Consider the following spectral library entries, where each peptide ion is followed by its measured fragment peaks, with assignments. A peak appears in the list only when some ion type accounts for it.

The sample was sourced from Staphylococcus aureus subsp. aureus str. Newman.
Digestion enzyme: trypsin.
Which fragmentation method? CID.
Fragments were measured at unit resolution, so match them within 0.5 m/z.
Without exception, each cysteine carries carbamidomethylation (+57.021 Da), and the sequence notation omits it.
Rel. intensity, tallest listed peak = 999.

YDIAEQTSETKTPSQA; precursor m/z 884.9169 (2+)
moz:402.22 y:255 ion:y4
moz:431.17 y:64 ion:y8++
moz:503.25 y:127 ion:y5
moz:592.31 y:74 ion:b5
moz:631.44 y:192 ion:y6
moz:692.32 y:48 ion:a6
moz:702.43 y:48 ion:b6-H2O
moz:714.50 y:71 ion:y7-H2O
moz:720.41 y:68 ion:b6
moz:732.35 y:289 ion:y7
moz:745.83 y:50 ion:y14++
moz:821.42 y:144 ion:b7
moz:831.50 y:481 ion:b15-H2O++
moz:840.49 y:369 ion:b15++
moz:861.26 y:128 ion:y8
moz:875.91 y:106 ion:parent-H2O++
moz:930.60 y:67 ion:y9-H2O
moz:948.49 y:258 ion:y9
moz:1019.60 y:139 ion:b9-H2O
moz:1037.52 y:143 ion:b9
moz:1049.50 y:221 ion:y10
moz:1120.56 y:55 ion:b10-H2O
moz:1138.61 y:134 ion:b10
moz:1160.73 y:59 ion:y11-NH3
moz:1177.67 y:135 ion:y11
moz:1248.61 y:49 ion:b11-H2O
moz:1266.56 y:239 ion:b11
moz:1306.72 y:218 ion:y12
moz:1349.69 y:91 ion:b12-H2O
moz:1367.70 y:999 ion:b12
moz:1377.81 y:53 ion:y13
moz:1551.78 y:97 ion:b14
Estimated confidence: 0.99

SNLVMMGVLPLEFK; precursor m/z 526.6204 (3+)
moz:185.15 y:34 ion:b2-NH3
moz:294.23 y:69 ion:y2
moz:315.31 y:45 ion:b3
moz:317.32 y:222 ion:y5++
moz:373.82 y:223 ion:y6++
moz:414.28 y:36 ion:b4
moz:416.82 y:178 ion:b8++
moz:473.36 y:330 ion:b9++
moz:508.50 y:126 ion:y9-H2O++
moz:517.51 y:151 ion:y9++
moz:545.36 y:38 ion:b5
moz:583.18 y:168 ion:y10++
moz:633.45 y:999 ion:y5
moz:634.44 y:267 ion:y5 M+1
moz:642.94 y:35 ion:b12++
moz:733.50 y:112 ion:b7
moz:734.54 y:45 ion:b7 M+1
moz:746.47 y:254 ion:y6
moz:747.42 y:61 ion:y6 M+1
moz:815.46 y:83 ion:b8-NH3
moz:832.58 y:529 ion:b8
moz:833.58 y:120 ion:b8 M+1
moz:902.60 y:67 ion:y8
moz:903.69 y:33 ion:y8 M+1
moz:945.58 y:60 ion:b9
Estimated confidence: 0.99

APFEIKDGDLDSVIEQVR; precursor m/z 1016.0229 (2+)
moz:402.30 y:106 ion:y3
moz:445.31 y:123 ion:b4
moz:487.35 y:57 ion:b9++
moz:531.36 y:187 ion:y4
moz:558.36 y:226 ion:b5
moz:559.37 y:55 ion:b5 M+1
moz:644.41 y:180 ion:y5
moz:645.48 y:98 ion:y5 M+1
moz:686.41 y:96 ion:b6
moz:728.58 y:66 ion:y13-H2O++
moz:737.64 y:156 ion:y13++
moz:743.53 y:88 ion:y6
moz:783.53 y:160 ion:b7-H2O
moz:794.28 y:240 ion:y14++
moz:801.53 y:275 ion:b7
moz:802.42 y:59 ion:b7 M+1
moz:830.54 y:752 ion:y7
moz:831.61 y:294 ion:y7 M+1
moz:858.44 y:274 ion:b8
moz:932.28 y:381 ion:y16++
moz:945.64 y:219 ion:y8
moz:946.52 y:73 ion:y8 M+1
moz:973.57 y:190 ion:b9
moz:974.58 y:138 ion:b9 M+1
moz:980.81 y:134 ion:y17++
moz:1058.66 y:551 ion:y9
moz:1059.63 y:251 ion:y9 M+1
moz:1086.67 y:94 ion:b10
moz:1156.72 y:49 ion:y10-NH3
moz:1173.70 y:136 ion:y10
moz:1174.81 y:66 ion:y10 M+1
moz:1201.72 y:296 ion:b11
moz:1202.67 y:104 ion:b11 M+1
moz:1230.72 y:804 ion:y11
moz:1231.70 y:387 ion:y11 M+1
moz:1327.73 y:78 ion:y12-H2O
moz:1345.77 y:999 ion:y12
moz:1346.82 y:561 ion:y12 M+1
moz:1387.84 y:70 ion:b13
moz:1473.85 y:469 ion:y13
moz:1474.83 y:381 ion:y13 M+1
moz:1500.81 y:117 ion:b14
moz:1586.87 y:225 ion:y14
moz:1587.98 y:126 ion:y14 M+1
moz:1629.83 y:104 ion:b15
moz:1716.08 y:61 ion:y15
moz:1857.11 y:59 ion:b17
Estimated confidence: 0.99

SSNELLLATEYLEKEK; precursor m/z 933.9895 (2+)
moz:404.22 y:122 ion:y3
moz:513.27 y:70 ion:b5-H2O
moz:531.33 y:72 ion:b5
moz:533.33 y:54 ion:y4
moz:626.37 y:74 ion:b6-H2O
moz:644.41 y:89 ion:b6
moz:646.36 y:77 ion:y5
moz:669.14 y:37 ion:y11++
moz:725.51 y:67 ion:y12++
moz:739.53 y:86 ion:b7-H2O
moz:757.58 y:110 ion:b7
moz:790.04 y:56 ion:y13++
moz:792.46 y:37 ion:y6-NH3
moz:809.46 y:233 ion:y6
moz:828.41 y:107 ion:b8
moz:846.99 y:83 ion:y14++
moz:912.60 y:43 ion:b9-NH3
moz:1021.65 y:43 ion:y8-H2O
moz:1039.59 y:503 ion:y8
moz:1040.63 y:173 ion:y8 M+1
moz:1092.64 y:112 ion:y9-H2O
moz:1093.70 y:37 ion:y9-H2O M+1
moz:1110.61 y:999 ion:y9
moz:1111.68 y:213 ion:y9 M+1
moz:1205.75 y:107 ion:y10-H2O
moz:1223.73 y:922 ion:y10
moz:1224.75 y:159 ion:y10 M+1
moz:1336.80 y:522 ion:y11
moz:1337.79 y:145 ion:y11 M+1
moz:1449.85 y:121 ion:y12
moz:1463.82 y:46 ion:b13
moz:1720.98 y:65 ion:b15
Estimated confidence: 0.99